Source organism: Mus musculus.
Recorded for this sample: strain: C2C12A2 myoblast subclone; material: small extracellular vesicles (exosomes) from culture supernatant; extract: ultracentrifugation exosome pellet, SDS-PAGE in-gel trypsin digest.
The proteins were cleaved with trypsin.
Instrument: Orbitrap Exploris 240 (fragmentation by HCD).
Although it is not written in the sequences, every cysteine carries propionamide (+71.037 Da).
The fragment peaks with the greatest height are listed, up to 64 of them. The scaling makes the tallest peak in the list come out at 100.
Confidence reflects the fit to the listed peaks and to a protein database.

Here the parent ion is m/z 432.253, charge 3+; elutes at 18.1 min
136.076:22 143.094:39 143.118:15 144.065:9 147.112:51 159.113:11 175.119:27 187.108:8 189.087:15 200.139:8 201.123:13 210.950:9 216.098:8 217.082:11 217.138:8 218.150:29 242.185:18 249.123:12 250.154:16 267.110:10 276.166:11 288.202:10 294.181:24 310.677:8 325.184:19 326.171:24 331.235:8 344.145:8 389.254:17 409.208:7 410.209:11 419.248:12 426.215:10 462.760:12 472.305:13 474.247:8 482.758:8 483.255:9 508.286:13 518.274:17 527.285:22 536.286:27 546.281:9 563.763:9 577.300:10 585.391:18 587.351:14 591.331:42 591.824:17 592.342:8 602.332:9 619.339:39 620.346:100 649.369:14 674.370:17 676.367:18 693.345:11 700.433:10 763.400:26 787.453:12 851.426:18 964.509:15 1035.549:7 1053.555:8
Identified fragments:
175.12,y1
288.20,y2
700.43,y6
419.25,y7²⁺
1053.56,y9
527.29,y9²⁺
591.33,y10²⁺
242.19,b2
1035.55,y9-H2O
518.27,y9-H2O²⁺
577.30,b5-H2O
Sequence: LKTDHDLALLR (prob. 0.50) / IKESHILEGLR (prob. 0.25)
Another sequence also explains some of the peaks.
Neutral mass: 1293.737 Da